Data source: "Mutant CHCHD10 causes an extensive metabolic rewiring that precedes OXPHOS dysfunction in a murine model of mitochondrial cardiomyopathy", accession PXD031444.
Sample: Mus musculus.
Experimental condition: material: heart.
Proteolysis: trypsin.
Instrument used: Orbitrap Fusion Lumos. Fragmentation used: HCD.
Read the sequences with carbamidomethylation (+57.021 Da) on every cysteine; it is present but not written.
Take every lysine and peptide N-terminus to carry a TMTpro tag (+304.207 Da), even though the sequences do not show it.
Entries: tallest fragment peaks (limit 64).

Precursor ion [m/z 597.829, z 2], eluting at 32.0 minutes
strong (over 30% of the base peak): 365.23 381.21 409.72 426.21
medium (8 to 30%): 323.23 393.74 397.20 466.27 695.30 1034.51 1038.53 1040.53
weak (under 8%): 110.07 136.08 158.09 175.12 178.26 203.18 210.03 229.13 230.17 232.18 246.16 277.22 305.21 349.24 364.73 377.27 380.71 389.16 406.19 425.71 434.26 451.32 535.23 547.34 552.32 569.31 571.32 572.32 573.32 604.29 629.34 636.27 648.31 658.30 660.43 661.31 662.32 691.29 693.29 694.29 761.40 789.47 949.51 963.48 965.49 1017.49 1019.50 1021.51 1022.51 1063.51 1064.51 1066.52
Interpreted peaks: 175.12 [y1], 246.16 [y2], 406.19 [y3], 535.23 [y4], 648.31 [y5], 761.40 [y6], 434.26 [b1], 547.34 [b2], 660.43 [b3], 789.47 [b4], 949.51 [b5], 158.09 [y1-NH3], 229.13 [y2-NH3], 389.16 [y3-NH3], 305.21 [whole tag]
Proposed peptide: ELIECAR [0.90]
Mods: only the fixed ones; Monoisotopic mass: 1193.6399 Da; Cleavages seen: 6 of 6; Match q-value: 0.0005; Neutral mass: 1193.643 Da